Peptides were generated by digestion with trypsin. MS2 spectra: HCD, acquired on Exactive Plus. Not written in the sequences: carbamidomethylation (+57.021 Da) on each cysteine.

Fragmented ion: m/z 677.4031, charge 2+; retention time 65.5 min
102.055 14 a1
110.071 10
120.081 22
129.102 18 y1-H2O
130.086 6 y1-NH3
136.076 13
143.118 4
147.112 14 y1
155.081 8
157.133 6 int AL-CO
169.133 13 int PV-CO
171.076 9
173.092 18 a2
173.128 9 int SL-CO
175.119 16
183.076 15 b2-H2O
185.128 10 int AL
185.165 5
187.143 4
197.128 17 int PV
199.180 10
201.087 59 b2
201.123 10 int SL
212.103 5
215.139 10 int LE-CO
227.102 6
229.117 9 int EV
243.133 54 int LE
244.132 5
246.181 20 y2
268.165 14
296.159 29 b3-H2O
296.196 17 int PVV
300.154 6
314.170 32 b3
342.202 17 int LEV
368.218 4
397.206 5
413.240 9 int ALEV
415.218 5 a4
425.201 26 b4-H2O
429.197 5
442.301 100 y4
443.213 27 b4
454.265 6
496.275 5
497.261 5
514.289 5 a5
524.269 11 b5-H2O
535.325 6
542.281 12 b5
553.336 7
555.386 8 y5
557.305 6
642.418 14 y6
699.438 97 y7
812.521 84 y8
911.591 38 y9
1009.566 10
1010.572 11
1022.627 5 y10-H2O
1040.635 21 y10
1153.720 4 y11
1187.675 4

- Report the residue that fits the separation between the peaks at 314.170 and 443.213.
  The distance between the peaks is 129.043, which fits the residue mass of glutamate (E), 129.043.

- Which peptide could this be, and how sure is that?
  1. EALEVLGSLPVVK [very strong]

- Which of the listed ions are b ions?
  b2, b3, b4 and b5.

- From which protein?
  Homoserine dehydrogenase (Moth_1307, Q2RIW9), residues 406 to 418 (shared; other genes: 1).

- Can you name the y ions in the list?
  y1, y2, y4, y5, y6, y7, y8, y9, y10 and y11.